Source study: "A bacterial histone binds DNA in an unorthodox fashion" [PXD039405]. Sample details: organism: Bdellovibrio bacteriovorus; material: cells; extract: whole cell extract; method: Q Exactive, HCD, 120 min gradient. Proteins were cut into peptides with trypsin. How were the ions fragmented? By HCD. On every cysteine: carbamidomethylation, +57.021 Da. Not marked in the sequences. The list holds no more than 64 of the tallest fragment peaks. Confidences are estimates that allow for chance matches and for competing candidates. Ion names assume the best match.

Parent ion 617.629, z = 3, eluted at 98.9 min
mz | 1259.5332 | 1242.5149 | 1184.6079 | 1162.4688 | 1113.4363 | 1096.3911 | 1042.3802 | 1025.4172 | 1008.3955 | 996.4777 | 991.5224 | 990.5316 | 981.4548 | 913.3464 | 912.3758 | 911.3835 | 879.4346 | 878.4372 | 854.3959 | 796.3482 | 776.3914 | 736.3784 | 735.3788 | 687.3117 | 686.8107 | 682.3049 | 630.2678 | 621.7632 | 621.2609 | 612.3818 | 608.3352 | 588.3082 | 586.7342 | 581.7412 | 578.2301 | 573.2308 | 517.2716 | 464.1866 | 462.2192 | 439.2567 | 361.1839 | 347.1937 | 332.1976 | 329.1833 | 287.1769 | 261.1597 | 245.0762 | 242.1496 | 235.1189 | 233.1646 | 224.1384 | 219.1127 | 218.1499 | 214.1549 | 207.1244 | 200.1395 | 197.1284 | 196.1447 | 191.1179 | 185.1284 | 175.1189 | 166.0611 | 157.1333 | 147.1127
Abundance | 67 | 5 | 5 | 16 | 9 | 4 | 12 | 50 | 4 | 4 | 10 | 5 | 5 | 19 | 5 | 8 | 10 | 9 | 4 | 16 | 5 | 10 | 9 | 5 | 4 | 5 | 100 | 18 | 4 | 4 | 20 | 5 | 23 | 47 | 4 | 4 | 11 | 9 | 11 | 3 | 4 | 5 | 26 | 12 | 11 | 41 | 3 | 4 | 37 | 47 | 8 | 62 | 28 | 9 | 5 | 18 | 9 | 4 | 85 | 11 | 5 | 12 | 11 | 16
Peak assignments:
  147.1127 y1
  157.1333 internal AI-28
  185.1284 internal AI
  191.1179 a2
  200.1395 y2-18
  207.1244 internal PH-28
  218.1499 y2
  219.1127 b2
  233.1646 internal IF-28
  235.1189 internal PH
  245.0762 internal DE
  261.1597 internal IF
  329.1833 y3-18
  332.1976 b3
  347.1937 y3
  462.2192 y4
  464.1866 internal PHND
  573.2308 y10-17^2+
  578.2301 internal PHNDN
  581.7412 y10^2+
  621.2609 y11-18^2+
  630.2678 y11^2+
  682.3049 y6
  686.8107 y12^2+
  687.3117 y12^2+ iso1
  796.3482 y7
  1008.3955 y9-17
  1025.4172 y9
  1162.4688 y10
  1259.5332 y11
Interpretation: FAIFIPHNDNGYDEAK - 0.99
PTMs: none; Formula: C85H119N21O26; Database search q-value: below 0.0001; From protein: Iron ABC transporter (B9G79_10825, A0A1Z3N973); Taxon: Bdellovibrio bacteriovorus; Observed mass: 1849.865 Da; Residues whose order the peaks leave open: F1-A2, N8-D9, G11-Y12